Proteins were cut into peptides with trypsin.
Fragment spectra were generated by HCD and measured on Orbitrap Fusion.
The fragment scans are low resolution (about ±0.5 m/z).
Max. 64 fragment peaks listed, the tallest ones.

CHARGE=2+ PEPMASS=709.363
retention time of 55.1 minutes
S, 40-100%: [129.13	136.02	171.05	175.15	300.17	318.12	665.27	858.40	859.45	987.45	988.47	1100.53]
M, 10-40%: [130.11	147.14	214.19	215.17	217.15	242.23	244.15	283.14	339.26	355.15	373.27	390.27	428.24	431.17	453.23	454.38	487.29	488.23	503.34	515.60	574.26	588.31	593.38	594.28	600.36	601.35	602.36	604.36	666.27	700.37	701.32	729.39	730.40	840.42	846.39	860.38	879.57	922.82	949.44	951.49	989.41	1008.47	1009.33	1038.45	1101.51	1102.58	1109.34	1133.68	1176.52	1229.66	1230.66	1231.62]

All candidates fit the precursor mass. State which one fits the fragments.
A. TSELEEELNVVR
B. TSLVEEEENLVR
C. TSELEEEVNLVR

Choose A, TSELEEELNVVR. How many b and y ions match? 11 for A, 2 for B and 9 for C.

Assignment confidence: 99%
Fragment ions: 171.05 = b2-H2O; 175.15 = y1; 300.17 = b3-H2O; 318.12 = b3; 355.15 = y3-H2O; 373.27 = y3; 431.17 = b4; 487.29 = y4; 600.36 = y5; 700.37 = precursor-H2O(2+); 729.39 = y6; 840.42 = y7-H2O; 858.40 = y7; 859.45 = y7 13C; 987.45 = y8; 988.47 = y8 13C; 1100.53 = y9; 1101.51 = y9 13C; 1229.66 = y10; 1230.66 = y10 13C